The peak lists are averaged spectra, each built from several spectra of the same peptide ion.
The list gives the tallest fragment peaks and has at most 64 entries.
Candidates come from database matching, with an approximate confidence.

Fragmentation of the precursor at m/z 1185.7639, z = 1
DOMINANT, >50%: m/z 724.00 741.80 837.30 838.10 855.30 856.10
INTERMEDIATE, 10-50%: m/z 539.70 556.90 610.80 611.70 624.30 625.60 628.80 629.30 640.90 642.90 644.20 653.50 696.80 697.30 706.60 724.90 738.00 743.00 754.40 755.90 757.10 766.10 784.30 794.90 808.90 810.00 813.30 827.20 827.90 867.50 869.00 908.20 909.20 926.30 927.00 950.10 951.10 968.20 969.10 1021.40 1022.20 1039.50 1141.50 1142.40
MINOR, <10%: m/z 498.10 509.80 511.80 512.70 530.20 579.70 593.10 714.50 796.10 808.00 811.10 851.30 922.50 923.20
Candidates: {"TMLVLALLLAK": "98%"}
Modifications: none
Matched intensity: 16%
Cleavages seen: 3 of 10
Matched peaks: 629.30 (b6), 855.30 (b8), 1039.50 (b10), 837.30 (b8-H2O), 530.20 (a5)

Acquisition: Biological source: Homo sapiens. Note that fragmentation was by CID. Low-resolution MS/MS; allow 0.5 m/z on fragment masses.